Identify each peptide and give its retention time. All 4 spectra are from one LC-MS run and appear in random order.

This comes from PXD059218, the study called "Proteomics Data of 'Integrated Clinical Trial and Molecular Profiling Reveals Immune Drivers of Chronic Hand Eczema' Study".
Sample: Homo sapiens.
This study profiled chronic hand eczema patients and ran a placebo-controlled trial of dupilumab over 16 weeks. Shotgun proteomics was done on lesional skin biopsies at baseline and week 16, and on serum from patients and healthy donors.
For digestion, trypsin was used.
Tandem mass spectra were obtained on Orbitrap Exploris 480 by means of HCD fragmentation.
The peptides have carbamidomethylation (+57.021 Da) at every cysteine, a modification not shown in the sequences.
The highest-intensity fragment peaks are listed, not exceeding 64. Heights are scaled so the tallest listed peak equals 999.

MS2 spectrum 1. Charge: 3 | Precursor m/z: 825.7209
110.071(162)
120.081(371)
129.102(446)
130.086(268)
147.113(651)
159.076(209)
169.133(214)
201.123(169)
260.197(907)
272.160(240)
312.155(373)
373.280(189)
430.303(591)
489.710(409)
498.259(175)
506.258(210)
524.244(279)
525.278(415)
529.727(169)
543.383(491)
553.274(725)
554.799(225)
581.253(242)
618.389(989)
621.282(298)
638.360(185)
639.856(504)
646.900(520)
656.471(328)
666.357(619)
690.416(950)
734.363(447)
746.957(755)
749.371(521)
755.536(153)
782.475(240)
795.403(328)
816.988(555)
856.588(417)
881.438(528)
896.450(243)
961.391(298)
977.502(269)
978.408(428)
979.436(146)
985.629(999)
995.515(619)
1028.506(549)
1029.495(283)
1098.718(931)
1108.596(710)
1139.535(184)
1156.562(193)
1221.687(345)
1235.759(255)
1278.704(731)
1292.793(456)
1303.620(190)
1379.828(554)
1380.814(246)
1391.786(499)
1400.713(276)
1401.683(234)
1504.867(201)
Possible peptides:
* PVDPDGPENGPPFQFFLDNSASK [0.99]
Fragment matches: 120.08: immonium F | 129.10: y1-H2O | 130.09: y1-NH3 | 147.11: y1 | 169.13: a2 | 312.16: b3 | 506.26: y5 | 524.24: b5 | 581.25: b6 | 621.28: y6 | 734.36: y7 | 749.37: y13^2 | 881.44: y8 | 961.39: b10-NH3 | 978.41: b10 | 1028.51: y9 | 1139.54: y10-NH3 | 1156.56: y10 | 1303.62: y11
Recorded at 79.6 min

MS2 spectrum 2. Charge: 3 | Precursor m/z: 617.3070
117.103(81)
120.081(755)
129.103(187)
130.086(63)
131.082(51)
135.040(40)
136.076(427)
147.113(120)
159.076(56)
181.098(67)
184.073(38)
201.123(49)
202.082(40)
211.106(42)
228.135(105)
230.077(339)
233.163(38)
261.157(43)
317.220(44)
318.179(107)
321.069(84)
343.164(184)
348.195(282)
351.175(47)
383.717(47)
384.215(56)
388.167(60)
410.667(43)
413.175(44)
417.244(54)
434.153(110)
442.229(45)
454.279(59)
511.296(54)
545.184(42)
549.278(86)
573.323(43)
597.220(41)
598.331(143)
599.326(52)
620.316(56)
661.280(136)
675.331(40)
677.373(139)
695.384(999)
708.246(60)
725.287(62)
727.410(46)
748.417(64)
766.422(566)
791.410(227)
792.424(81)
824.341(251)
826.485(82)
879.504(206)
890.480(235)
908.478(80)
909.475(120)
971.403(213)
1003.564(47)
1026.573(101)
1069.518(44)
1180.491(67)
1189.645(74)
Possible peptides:
* VQCCLYFIAPSGHGLK [0.99]
Fragment matches: 120.08: immonium F | 129.10: y1-H2O | 130.09: y1-NH3 | 136.08: immonium Y | 147.11: y1 | 211.11: b2-NH3 | 228.14: b2 | 317.22: y3 | 321.07: CC internal | 348.20: y7^2 | 383.72: y8^2 | 388.17: b3 | 434.15: CCL internal | 454.28: y4 | 511.30: y5 | 549.28: PSGHGL internal | 597.22: CCLY internal | 598.33: y6 | 661.28: b5 | 677.37: y7-H2O | 695.38: y7 | 748.42: y8-H2O | 766.42: y8 | 824.34: b6 | 879.50: y9 | 971.40: b7 | 1026.57: y10 | 1189.65: y11
Recorded at 51.8 min

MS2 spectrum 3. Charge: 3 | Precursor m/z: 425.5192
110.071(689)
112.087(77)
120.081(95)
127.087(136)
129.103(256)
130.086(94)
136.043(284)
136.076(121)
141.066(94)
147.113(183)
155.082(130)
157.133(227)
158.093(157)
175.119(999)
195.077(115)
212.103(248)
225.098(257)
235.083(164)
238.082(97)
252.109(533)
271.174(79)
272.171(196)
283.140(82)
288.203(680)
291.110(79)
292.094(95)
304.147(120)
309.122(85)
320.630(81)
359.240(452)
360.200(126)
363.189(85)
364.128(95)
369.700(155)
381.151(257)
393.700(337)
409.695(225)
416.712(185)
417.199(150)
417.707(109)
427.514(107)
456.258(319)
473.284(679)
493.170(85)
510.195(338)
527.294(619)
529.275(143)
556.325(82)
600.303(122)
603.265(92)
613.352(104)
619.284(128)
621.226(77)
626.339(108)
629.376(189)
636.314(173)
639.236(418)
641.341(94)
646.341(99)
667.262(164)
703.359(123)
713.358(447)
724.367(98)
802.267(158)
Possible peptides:
* NHEEEM[+31.9898]NALR [0.90]
Fragment matches: 110.07: immonium H | 112.09: immonium R-NH3 | 158.09: y1-NH3 | 175.12: y1 | 235.08: b2-NH3 | 252.11: b2 | 271.17: y2-NH3 | 288.20: y2 | 359.24: y3 | 364.13: b3-NH3 | 381.15: b3 | 456.26: y4-NH3 | 473.28: y4 | 493.17: b4-NH3 | 510.20: b4 | 619.28: y5-NH3 | 621.23: b5-H2O | 636.31: y5 | 639.24: b5 | 802.27: b6
Recorded at 13.9 min

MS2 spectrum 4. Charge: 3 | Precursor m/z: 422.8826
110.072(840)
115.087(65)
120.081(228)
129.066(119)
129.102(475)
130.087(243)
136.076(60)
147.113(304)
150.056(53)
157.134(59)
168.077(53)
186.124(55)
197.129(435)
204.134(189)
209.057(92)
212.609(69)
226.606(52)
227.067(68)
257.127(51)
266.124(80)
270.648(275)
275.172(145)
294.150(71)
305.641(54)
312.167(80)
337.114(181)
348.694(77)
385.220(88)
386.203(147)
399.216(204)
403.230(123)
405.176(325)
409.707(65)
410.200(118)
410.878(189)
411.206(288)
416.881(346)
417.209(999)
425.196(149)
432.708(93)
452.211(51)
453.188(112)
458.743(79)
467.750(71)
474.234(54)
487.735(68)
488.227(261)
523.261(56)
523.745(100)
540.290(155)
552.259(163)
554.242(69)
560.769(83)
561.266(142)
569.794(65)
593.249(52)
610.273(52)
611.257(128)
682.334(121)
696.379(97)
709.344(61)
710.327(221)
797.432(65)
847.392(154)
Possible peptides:
* QGFHTGVHQAGK [0.99]
Fragment matches: 110.07: immonium H | 120.08: immonium F | 129.07: AG internal | 129.10: y1-H2O | 130.09: y1-NH3 | 147.11: y1 | 168.08: b2-H2O | 186.12: y2-H2O | 204.13: y2 | 226.61: b4-H2O^2 | 257.13: QAG internal | 266.12: HQ internal | 270.65: y5^2 | 275.17: y3 | 305.64: b6-H2O^2 | 312.17: y9^3 | 348.69: y7^2 | 385.22: y4-H2O | 386.20: y4-NH3 | 399.22: y8^2 | 403.23: y4 | 416.88: precursor-H2O^3 | 417.21: precursor-NH3^3 | 432.71: b8^2 | 452.21: b4-H2O | 453.19: b4-NH3 | 458.74: y9-H2O^2 | 467.75: y9^2 | 487.74: b9-H2O^2 | 488.23: b9-NH3^2 | 523.26: y5-NH3 | 523.75: b10-NH3^2 | 540.29: y5 | 552.26: b11-NH3^2 | 554.24: b5-NH3 | 560.77: b11^2 | 569.79: y11^2 | 610.27: b6-H2O | 611.26: b6-NH3 | 696.38: y7 | 709.34: b7-H2O | 710.33: b7-NH3 | 797.43: y8 | 847.39: b8-NH3
Recorded at 15.9 min